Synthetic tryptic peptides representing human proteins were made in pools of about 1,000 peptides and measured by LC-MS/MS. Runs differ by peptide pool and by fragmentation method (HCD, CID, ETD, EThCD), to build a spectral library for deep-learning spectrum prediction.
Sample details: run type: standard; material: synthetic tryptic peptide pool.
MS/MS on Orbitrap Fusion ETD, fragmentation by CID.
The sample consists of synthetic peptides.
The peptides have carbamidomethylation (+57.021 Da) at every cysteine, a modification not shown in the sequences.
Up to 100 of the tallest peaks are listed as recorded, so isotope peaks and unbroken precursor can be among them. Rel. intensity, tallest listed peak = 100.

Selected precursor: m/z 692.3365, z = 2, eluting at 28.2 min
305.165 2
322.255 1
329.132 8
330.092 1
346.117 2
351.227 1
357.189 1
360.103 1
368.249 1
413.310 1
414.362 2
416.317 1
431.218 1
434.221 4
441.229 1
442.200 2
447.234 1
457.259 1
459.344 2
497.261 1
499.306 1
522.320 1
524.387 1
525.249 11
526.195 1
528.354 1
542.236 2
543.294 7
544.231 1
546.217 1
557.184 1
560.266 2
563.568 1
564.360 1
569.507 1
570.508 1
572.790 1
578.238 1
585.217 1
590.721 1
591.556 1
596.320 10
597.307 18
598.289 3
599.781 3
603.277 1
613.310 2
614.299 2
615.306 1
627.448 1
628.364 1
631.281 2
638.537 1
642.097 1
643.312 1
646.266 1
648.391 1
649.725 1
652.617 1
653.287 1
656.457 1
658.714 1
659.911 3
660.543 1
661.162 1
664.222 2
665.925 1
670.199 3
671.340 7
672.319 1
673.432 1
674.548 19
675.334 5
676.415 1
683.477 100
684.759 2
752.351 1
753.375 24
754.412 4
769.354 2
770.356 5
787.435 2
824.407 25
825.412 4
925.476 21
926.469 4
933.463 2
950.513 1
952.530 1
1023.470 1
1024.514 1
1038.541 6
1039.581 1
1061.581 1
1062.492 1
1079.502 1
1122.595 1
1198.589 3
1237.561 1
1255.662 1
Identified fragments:
346.117,b3
434.221,y4
542.236,b5-H2O
560.266,b5
597.307,y5
599.781,y11++
631.281,b6
753.375,y7
769.354,b8-H2O
770.356,b8-NH3
824.407,y8
825.412,y8 M+1
925.476,y9
926.469,y9 M+1
1038.541,y10
1062.492,b10-NH3
1079.502,b10
1198.589,y11
1237.561,b12
Peptide matches:
1) QGCLTAGVYESAK	0.99
Mods: only the fixed ones | Elemental formula: C58H94N16O21S | Calculated mass: 1382.6500 Da | Backbone bonds with an ion: 9 of 12 | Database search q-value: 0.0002